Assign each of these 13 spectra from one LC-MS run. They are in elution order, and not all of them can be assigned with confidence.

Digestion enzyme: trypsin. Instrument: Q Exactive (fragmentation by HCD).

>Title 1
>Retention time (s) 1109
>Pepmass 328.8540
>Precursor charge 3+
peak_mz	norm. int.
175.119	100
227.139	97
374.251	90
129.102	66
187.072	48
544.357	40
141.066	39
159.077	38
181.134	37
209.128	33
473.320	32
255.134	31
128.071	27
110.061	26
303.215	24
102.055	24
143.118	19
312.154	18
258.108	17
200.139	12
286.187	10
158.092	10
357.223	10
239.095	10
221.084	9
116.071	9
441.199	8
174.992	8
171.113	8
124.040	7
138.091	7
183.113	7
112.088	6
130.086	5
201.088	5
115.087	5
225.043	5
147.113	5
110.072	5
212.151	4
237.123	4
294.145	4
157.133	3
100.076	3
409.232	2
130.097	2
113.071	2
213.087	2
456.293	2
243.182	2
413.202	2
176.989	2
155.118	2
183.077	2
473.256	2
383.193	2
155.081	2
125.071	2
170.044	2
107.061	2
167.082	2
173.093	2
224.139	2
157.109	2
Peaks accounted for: y1 +R (175.119), y2 +K (303.215), y3 +A (374.251), y4 +V (473.320), y5 +A (544.357), b2 +(+26)-EV (255.134), b3 +G (312.154), b4 +E (441.199), y1-H2O (157.109), y1-NH3 (158.092), y2-NH3 (286.187), y3-NH3 (357.223), y4-NH3 (456.293), b2-H2O (237.123), b3-H2O (294.145), a1 (128.071), a2 (227.139), a4 (413.202), int. AV-CO (143.118), int. GE-CO (159.077), int. AV (171.113), int. EA-CO (173.093), int. EA-H2O (183.077), int. GE (187.072), int. AK (200.139), int. EA (201.088), int. GEA (258.108), imm. E (102.055), imm. R-NH3 (112.088)
First choice: (+26)-EVGEAVAKR, probability 80%

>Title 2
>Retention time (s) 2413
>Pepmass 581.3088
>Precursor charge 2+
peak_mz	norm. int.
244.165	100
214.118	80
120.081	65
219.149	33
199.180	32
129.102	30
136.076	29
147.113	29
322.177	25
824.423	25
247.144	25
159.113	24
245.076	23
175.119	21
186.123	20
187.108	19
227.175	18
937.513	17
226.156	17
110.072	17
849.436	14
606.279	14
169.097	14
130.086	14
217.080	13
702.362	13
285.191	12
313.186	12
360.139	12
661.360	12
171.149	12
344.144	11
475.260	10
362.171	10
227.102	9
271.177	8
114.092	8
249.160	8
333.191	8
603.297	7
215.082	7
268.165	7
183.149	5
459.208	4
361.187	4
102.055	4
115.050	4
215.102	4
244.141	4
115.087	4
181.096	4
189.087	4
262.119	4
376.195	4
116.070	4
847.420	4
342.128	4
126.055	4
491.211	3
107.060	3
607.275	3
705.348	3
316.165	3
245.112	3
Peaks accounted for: no assignments
First choice: none found

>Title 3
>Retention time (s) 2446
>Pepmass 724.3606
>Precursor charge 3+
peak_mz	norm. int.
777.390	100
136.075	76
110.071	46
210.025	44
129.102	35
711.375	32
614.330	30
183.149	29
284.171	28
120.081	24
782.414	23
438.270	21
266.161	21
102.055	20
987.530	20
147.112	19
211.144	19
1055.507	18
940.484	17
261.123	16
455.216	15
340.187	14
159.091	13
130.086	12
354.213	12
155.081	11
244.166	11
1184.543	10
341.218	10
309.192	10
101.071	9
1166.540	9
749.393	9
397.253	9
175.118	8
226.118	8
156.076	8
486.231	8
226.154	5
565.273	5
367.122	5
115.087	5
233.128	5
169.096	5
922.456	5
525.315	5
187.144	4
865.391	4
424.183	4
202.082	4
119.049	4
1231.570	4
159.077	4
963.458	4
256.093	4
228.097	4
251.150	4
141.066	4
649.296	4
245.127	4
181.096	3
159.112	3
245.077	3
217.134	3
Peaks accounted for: y1 +K (147.112), y2 +H (284.171), y3 +L (397.253), y4 +Q (525.315), y6 +GE (711.375), y7 +A (782.414), y9 +GT (940.484), y10 +D (1055.507), y11 +E (1184.543), b4 (354.213), b6 +P(ox)F (614.330), b7 +Y (777.390), b9 +PL (987.530), y1-H2O (129.102), y1-NH3 (130.086), y2-H2O (266.161), y11-H2O (1166.540), b2-NH3 (169.096), a7 (749.393), int. GT-H2O (141.066), int. GP (155.081), int. GT (159.077), int. PL-CO (183.149), int. PL (211.144), int. GPA (226.118), int. P(ox)F-CO (233.128), int. ED (245.077), int. LH (251.150), int. P(ox)F (261.123), int. PLE (340.187), int. P(ox)FY (424.183), int. PLED (455.216), imm. Q (101.071), imm. E (102.055), imm. H (110.071), imm. F (120.081), imm. Y (136.075)
First choice: KGPAP(ox)FYPLEDGTAGEQLHK, probability 70%

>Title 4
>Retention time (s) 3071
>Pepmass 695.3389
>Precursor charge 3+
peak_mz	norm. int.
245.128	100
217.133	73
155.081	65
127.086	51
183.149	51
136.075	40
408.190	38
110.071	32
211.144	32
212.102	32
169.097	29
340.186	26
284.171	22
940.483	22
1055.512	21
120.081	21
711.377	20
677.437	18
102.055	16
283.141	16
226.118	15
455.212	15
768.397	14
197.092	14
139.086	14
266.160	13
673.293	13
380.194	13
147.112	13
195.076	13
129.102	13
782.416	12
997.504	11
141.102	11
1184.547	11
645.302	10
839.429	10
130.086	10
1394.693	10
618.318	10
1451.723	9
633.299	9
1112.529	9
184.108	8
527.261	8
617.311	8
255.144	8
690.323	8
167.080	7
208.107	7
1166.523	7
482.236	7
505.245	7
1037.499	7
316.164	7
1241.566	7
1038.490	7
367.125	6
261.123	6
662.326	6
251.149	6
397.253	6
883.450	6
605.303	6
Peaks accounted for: y1 +K (147.112), y2 +H (284.171), y3 +L (397.253), y6 +GEQ (711.377), y7 +A (782.416), y8 +T (883.450), y9 +G (940.483), y10 +D (1055.512), y11 +E (1184.547), y13 +PL (1394.693), b2 +(cam)-GP (212.102), b3 +A (283.141), b4 +P (380.194), b5 +F (527.261), b6 +Y (690.323), y1-H2O (129.102), y1-NH3 (130.086), y2-H2O (266.160), y10-H2O (1037.499), y10-NH3 (1038.490), a2 (184.108), a3 (255.144), a6 (662.326), int. APF (316.164), int. PLE (340.186), int. PFY (408.190), int. PLED (455.212), int. PFYP (505.245), imm. E (102.055), imm. H (110.071), imm. F (120.081), imm. Y (136.075)
First choice: (cam)-GPAPFYPLEDGTAGEQLHK, probability 55%

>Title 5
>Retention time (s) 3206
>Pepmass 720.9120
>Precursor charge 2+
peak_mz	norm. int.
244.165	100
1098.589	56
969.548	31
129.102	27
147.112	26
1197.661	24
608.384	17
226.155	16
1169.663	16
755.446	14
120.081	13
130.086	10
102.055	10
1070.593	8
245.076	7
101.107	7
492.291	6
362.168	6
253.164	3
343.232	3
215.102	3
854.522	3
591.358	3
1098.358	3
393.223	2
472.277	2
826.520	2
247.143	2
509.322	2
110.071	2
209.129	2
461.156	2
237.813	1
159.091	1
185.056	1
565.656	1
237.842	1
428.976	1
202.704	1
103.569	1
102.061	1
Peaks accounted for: y1 +K (147.112), y2 +P (244.165), y3 +V (343.232), y4 +E (472.277), b5 (509.322), b6 +V (608.384), b7 +F (755.446), b8 +V (854.522), b9 +D (969.548), b10 +E (1098.589), b11 +V (1197.661), y1-H2O (129.102), y1-NH3 (130.086), y2-H2O (226.155), y10-H2O (1070.593), b4-NH3 (393.223), b5-NH3 (492.291), b6-NH3 (591.358), a11 (1169.663), int. VD (215.102), int. DE (245.076), int. VF (247.143), int. FVD (362.168), imm. K (101.107), imm. E (102.055), imm. F (120.081)
First choice: (+26)-LRGGVVFVDEVPK, probability 75%

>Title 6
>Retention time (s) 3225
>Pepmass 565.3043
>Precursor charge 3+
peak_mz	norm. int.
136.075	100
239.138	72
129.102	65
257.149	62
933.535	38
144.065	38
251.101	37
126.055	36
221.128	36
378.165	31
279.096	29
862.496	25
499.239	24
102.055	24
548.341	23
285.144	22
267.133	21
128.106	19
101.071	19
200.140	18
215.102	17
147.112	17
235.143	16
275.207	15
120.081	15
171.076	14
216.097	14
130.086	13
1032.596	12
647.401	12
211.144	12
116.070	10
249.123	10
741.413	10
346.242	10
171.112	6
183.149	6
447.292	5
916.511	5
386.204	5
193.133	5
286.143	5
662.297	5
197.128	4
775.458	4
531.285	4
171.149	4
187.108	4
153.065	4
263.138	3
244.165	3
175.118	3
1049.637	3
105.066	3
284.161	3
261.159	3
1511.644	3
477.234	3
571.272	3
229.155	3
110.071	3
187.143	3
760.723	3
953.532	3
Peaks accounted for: y1 +K (147.112), y2 +K (275.207), y3 +A (346.242), y4 +T (447.292), y5 +T (548.341), y6 +V (647.401), y7 +Q (775.458), y8 +S (862.496), y9 +A (933.535), y10 +V (1032.596), b2 +(ac)-EI (285.144), b4 +VD (499.239), b5 +Y (662.297), y1-H2O (129.102), y1-NH3 (130.086), y9-NH3 (916.511), b2-H2O (267.133), a1 (144.065), a2 (257.149), int. VA (171.112), int. VD-CO (187.108), int. AK (200.140), int. VD (215.102), int. SQ (216.097), int. YV-CO (235.143), int. DY-CO (251.101), int. YV (263.138), int. DY (279.096), int. VDY (378.165), int. VASQ (386.204), int. VDYV (477.234), imm. Q (101.071), imm. E (102.055), imm. Y (136.075)
First choice: (ac)-EIVDYVASQVTTAKK, probability 80%

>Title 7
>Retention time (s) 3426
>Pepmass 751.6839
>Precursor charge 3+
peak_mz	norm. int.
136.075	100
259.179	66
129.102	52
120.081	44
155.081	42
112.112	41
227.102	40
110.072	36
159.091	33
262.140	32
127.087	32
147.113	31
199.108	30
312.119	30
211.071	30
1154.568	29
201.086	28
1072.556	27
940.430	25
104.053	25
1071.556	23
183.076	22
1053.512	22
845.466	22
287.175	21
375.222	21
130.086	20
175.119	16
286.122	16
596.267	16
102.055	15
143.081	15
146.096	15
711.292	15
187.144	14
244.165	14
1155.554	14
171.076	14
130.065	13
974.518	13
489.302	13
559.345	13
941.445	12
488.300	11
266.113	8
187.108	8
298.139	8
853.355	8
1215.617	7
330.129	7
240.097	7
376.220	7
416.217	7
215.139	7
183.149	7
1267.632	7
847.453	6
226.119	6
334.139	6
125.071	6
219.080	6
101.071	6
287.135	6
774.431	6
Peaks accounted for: y1 +K (147.113), y2 +D (262.140), y3 +I (375.222), y4 +L (488.300), y5 +A (559.345), y7 +TN (774.431), y8 +A (845.466), y9 +E (974.518), y10 +P (1071.556), b2 +GP (155.081), b3 +M (286.122), b8 (853.355), y1-H2O (129.102), y1-NH3 (130.086), a2 (127.087), int. ATN (287.135), int. PEA (298.139), int. VN(deam)D (330.129), imm. E (102.055), imm. M (104.053), imm. Y (136.075), y10 M+1 (1072.556)
First choice: GPMIM(ox)SGYVN(deam)DPEATNALIDK, probability 85%
Bond coverage: 12 of 20

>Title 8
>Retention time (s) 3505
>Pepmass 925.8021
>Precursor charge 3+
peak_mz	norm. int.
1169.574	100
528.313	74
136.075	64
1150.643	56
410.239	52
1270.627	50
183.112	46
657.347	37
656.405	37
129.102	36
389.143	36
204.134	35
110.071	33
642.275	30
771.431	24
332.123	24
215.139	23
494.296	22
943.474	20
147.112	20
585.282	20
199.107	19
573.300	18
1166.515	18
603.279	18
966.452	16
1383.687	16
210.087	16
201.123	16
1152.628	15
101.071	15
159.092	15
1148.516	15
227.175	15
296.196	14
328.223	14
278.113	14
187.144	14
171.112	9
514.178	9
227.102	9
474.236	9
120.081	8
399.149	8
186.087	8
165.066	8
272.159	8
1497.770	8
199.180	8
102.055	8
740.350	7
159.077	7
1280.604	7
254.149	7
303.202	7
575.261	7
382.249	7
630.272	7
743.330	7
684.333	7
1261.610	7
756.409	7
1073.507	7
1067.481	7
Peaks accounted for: y1 +K (147.112), y2 +G (204.134), y3 +V (303.202), y6 +PGA (528.313), y7 +K (656.405), y8 +D (771.431), y10 +GD (943.474), y12 +PE (1169.574), y12²⁺ (585.282), y13 +T (1270.627), y14 +I (1383.687), b2 +QG (186.087), b11 (1166.515), y1-H2O (129.102), b3-NH3 (332.123), b4-NH3 (389.143), b6-NH3 (603.279), b11-H2O (1148.516), b12-H2O (1261.610), a1 (101.071), int. SA (159.077), int. GL (171.112), int. LT-CO (187.144), int. TP (199.107), int. IL-CO (199.180), int. LT (215.139), int. PE (227.102), int. IL (227.175), int. GLT-H2O (254.149), int. GLT (272.159), int. GYG (278.113), int. LIT (328.223), int. PEGD (399.149), int. PEGDD (514.178), imm. E (102.055), imm. Y (136.075)
First choice: QGYGLTE(cam)TTSAILITPEGDDKPGAVGK, probability 25%

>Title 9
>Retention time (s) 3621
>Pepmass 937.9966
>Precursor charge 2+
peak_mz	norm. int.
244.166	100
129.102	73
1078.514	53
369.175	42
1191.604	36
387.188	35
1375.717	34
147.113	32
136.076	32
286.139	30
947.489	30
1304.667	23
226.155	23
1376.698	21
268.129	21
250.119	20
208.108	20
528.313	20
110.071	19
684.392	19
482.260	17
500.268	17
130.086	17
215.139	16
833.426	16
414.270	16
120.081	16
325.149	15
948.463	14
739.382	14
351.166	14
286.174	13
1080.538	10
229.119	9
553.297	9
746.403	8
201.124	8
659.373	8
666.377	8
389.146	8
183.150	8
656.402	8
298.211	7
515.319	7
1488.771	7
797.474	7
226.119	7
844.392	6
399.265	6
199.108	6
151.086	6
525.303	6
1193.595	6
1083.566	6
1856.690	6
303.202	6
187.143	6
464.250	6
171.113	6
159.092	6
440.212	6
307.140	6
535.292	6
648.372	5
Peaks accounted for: y1 +K (147.113), y2 +P (244.166), y4 +GL (414.270), y5 +T (515.319), y7 +GS (659.373), y8 +S (746.403), y9 +S (833.426), y10 +N (947.489), y11 +M (1078.514), y12 +I (1191.604), y13 +L (1304.667), y14 +A (1375.717), b2 +(ac)-DK (286.139), b3 +T (387.188), b4 +I (500.268), b6 +AL (684.392), b7 +I (797.474), y1-H2O (129.102), y1-NH3 (130.086), y2-H2O (226.155), b2-H2O (268.129), b3-H2O (369.175), b4-H2O (482.260), b5-H2O (553.297), b6-H2O (666.377), int. GL (171.113), int. TI-CO (187.143), int. TI (215.139), int. TIA (286.174), int. IAL (298.211)
First choice: (ac)-DKTIALIMNSSGSTGLPK, probability 70% / DK(ac)TIALIMNSSGSTGLPK, probability 15%

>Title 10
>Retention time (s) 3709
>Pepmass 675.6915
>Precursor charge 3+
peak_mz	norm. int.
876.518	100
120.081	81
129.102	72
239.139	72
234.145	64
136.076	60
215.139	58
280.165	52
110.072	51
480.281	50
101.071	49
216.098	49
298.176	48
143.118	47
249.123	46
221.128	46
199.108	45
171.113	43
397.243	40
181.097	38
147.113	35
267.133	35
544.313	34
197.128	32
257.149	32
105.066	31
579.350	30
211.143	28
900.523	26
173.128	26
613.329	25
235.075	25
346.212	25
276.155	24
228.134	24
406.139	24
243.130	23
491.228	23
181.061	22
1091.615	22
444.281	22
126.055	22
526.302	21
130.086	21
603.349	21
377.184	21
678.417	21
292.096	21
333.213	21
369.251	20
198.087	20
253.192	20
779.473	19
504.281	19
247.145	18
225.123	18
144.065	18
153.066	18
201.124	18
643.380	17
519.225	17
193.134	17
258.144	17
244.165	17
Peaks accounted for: y1 +K (147.113), y2 +S (234.145), y3 +V (333.213), y4 +F (480.281), y5 +V (579.350), y6 +V (678.417), y7 +T (779.473), y8 +P (876.518), y10 +SQ (1091.615), y1-H2O (129.102), y1-NH3 (130.086), b2-H2O (225.123), a2 (215.139), int. PTV-H2O (280.165), int. PTV (298.176), int. VVF (346.212), int. PTVV (397.243), int. PTVVF (544.313), int. PTVVFV (643.380), imm. Q (101.071), imm. F (120.081)
First choice: ELLNSM(ox)NISQPTVVFVSK with an M+3 precursor, probability 85% / ELLN(deam)SM(ox)NISQPTVVFVSK with an M+2 precursor, probability 10% / ELLNSM(ox)N(deam)ISQPTVVFVSK with an M+2 precursor, probability 5%
Bond coverage: 9 of 17

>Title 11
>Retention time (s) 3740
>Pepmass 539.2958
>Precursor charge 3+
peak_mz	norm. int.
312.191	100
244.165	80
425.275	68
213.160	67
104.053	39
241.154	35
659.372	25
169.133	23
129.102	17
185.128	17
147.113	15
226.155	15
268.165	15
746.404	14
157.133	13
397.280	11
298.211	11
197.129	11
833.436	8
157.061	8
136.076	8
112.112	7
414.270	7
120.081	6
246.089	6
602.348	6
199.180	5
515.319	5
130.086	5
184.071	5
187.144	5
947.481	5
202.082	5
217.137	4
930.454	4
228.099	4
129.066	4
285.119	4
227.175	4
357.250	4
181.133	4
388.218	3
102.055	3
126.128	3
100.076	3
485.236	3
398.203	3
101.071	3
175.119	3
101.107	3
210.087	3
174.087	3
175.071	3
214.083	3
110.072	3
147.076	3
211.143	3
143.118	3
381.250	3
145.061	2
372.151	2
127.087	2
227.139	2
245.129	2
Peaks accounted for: y1 +K (147.113), y2 +P (244.165), y3 +L (357.250), y4 +G (414.270), y5 +T (515.319), y6 +S (602.348), y7 +G (659.372), y8 +S (746.404), y9 +S (833.436), y10 +N (947.481), b2 +(+26)-TI (241.154), b3 +A (312.191), b4 +L (425.275), y1-H2O (129.102), y1-NH3 (130.086), y2-H2O (226.155), y2-NH3 (227.139), y10-NH3 (930.454), a1 (100.076), a2 (213.160), a4 (397.280), int. SG (145.061), int. SS-CO (147.076), int. SS-H2O (157.061), int. IA-CO (157.133), int. NS-CO (174.087), int. SS (175.071), int. NS-H2O (184.071), int. IA (185.128), int. LI-CO (199.180), int. NS (202.082), int. LP (211.143), int. IM-CO (217.137), int. LI (227.175), int. IM (245.129), int. MN (246.089), int. GLP (268.165), int. IAL (298.211), imm. K (101.107), imm. M (104.053)
First choice: (+26)-TIALIMNSSGSTGLPK, probability 90%
Bond coverage: 13 of 15

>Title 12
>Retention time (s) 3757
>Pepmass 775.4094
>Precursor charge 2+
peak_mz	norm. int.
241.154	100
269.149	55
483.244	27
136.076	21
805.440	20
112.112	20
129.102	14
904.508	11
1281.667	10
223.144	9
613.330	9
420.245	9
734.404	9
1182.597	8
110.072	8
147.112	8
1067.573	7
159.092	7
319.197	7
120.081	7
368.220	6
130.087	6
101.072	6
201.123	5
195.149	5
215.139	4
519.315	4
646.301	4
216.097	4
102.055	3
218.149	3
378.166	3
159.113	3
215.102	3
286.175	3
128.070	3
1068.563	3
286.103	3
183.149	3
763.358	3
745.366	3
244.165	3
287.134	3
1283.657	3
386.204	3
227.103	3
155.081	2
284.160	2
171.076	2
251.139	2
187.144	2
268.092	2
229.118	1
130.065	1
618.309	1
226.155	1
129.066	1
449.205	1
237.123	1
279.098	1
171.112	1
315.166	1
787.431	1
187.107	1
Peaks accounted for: y1 +K (147.112), y2 +A (218.149), y3 +T (319.197), y4 +T (420.245), y5 +V (519.315), y7 +SQ (734.404), y8 +A (805.440), y9 +V (904.508), y10 +Y (1067.573), y11 +D (1182.597), y12 +V (1281.667), b2 +(+26)-EI (269.149), b3 +V (368.220), b4 +D (483.244), b5 +Y (646.301), y1-H2O (129.102), y1-NH3 (130.087), y2-NH3 (201.123), y8-H2O (787.431), b2-H2O (251.139), a1 (128.070), a2 (241.154), a5 (618.309), int. VA (171.112), int. VD-CO (187.107), int. VD (215.102), int. SQ (216.097), int. DY (279.098), int. ASQ (287.134), int. SQV (315.166), int. VDY (378.166), int. VASQ (386.204), int. DYVA (449.205), imm. Q (101.072), imm. E (102.055), imm. Y (136.076)
First choice: (+26)-EIVDYVASQVTTAK, probability 90%
Bond coverage: 11 of 13

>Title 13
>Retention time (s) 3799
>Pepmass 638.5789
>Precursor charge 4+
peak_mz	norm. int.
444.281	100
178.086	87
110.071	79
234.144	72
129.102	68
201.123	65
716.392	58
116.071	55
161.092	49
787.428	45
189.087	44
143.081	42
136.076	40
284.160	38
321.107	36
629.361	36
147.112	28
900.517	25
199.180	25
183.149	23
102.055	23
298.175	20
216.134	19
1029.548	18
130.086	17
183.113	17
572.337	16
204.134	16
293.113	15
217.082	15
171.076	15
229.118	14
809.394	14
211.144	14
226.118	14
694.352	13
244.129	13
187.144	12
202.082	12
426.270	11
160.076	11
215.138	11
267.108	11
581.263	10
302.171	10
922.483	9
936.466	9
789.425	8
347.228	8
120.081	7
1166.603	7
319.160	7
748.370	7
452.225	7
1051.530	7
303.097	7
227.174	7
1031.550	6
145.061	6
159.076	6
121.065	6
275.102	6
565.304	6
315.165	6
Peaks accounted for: y1 +K (147.112), y2 +S (234.144), y3 +L (347.228), y4 +P (444.281), y6 +GA (572.337), y7 +G (629.361), y8 +S (716.392), y9 +A (787.428), y10 +I (900.517), y11 +E(na) (1051.530), b2 +ST (189.087), b3 +L (302.171), b8 (936.466), y1-H2O (129.102), y1-NH3 (130.086), y2-H2O (216.134), y4-H2O (426.270), b2-H2O (171.076), b3-H2O (284.160), a2 (161.092), int. SG (145.061), int. AS (159.076), int. LS-H2O (183.113), int. PL-CO (183.149), int. TL-CO (187.144), int. LI-CO (199.180), int. LS (201.123), int. SN (202.082), int. PL (211.144), int. TL (215.138), int. GAP (226.118), int. LI (227.174), int. ID (229.118), int. DK (244.129), int. PLS (298.175), int. LSN (315.165), int. SNLH (452.225), imm. H (110.071), imm. Y (136.076)
First choice: STLIDKYDLSNLHEIASGGAPLSK and a sodium ion in place of a proton (+21.982 Da), position not fixed by the fragments, probability 90%